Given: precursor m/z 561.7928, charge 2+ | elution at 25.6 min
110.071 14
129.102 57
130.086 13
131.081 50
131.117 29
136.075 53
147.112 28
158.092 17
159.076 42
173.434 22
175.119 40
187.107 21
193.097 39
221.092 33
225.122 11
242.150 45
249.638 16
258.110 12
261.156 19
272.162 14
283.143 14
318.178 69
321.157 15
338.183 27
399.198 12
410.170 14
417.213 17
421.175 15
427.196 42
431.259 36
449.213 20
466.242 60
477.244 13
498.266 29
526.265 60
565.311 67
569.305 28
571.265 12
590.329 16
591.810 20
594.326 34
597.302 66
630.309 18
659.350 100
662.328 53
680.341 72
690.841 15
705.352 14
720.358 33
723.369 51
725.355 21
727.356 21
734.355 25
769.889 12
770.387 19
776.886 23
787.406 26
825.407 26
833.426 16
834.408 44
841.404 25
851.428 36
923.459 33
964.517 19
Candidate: SALQEYIGNK
Probability correct: 99%
Calculated mass: 1121.5717 Da | Precursor error: -0.6 ppm | Share of listed intensity explained: 33% | Backbone bonds with an ion: 8 of 9 | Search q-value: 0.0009 | From protein: Lipoprotein (HMPREF0397_1166, D5RD81) | Neutral mass: 1121.571 Da
Peaks accounted for:
110.071 14 ?
129.102 57 y1-H2O
130.086 13 y1-NH3
131.081 50 a2
131.117 29 ?
136.075 53 imm Y
147.112 28 y1
158.092 17 ?
159.076 42 b2
173.434 22 ?
175.119 40 ?
187.107 21 ?
193.097 39 ?
221.092 33 ?
225.122 11 ?
242.150 45 ?
249.638 16 ?
258.110 12 ?
261.156 19 y2
272.162 14 b3
283.143 14 ?
318.178 69 y3
321.157 15 ?
338.183 27 ?
399.198 12 ?
410.170 14 ?
417.213 17 y7-H2O 2+
421.175 15 internal QEY
427.196 42 ?
431.259 36 y4
449.213 20 ?
466.242 60 ?
477.244 13 ?
498.266 29 ?
526.265 60 ?
565.311 67 ?
569.305 28 ?
571.265 12 ?
590.329 16 ?
591.810 20 ?
594.326 34 y5
597.302 66 ?
630.309 18 ?
659.350 100 ?
662.328 53 ?
680.341 72 ?
690.841 15 ?
705.352 14 y6-H2O
720.358 33 ?
723.369 51 y6
725.355 21 ?
727.356 21 ?
734.355 25 ?
769.889 12 ?
770.387 19 ?
776.886 23 ?
787.406 26 b7-H2O
825.407 26 ?
833.426 16 y7-H2O
834.408 44 y7-NH3
841.404 25 ?
851.428 36 y7
923.459 33 ?
964.517 19 y8

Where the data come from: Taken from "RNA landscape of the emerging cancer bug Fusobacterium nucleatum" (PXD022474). This one is from Fusobacterium nucleatum subsp. nucleatum ATCC 23726. The digest was prepared with trypsin. Measured on Orbitrap Fusion (HCD).